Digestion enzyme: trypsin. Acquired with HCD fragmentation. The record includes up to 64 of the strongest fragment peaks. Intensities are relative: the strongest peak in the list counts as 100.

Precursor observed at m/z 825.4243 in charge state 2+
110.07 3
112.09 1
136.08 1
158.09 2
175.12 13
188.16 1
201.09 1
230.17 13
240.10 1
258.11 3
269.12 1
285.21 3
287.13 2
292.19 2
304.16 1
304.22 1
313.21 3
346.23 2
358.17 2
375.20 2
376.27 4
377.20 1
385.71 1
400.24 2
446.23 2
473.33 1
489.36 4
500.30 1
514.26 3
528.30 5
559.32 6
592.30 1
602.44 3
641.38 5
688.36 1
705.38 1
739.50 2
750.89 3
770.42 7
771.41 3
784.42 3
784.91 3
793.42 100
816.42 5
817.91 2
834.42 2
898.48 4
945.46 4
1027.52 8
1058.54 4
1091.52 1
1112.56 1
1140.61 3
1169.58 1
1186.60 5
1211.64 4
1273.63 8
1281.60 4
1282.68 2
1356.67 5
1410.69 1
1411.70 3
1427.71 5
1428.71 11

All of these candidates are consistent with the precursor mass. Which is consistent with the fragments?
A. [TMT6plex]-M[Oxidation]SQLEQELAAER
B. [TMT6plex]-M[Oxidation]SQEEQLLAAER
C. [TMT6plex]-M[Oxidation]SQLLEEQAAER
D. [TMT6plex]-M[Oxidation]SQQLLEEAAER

The answer is A, [TMT6plex]-M[Oxidation]SQLEQELAAER.

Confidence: near certain
Peak identities:
ion	m/z
p-CH4SO(2+)	793.42
y1	175.12
cleaved tag	230.17
y11	1273.63
b7-CH4SO	1027.52
b5-CH4SO	770.42
y5	559.32
y7	816.42
b3-CH4SO	528.30
y10	1186.60
b4-CH4SO	641.38
b6-CH4SO	898.48
y9	1058.54
b9-CH4SO	1211.64
y8	945.46
b8-CH4SO	1140.61
y1-NH3	158.09
y2-NH3	287.13
y3	375.20
y4	446.23
b2-CH4SO	400.24
b10-CH4SO	1282.68
b5	834.42
y3-NH3	358.17
b1	377.20
Imm-R-NH3	112.09
b3	592.30
b4	705.38
y6	688.36
b7	1091.52
y2	304.16
y10-NH3	1169.58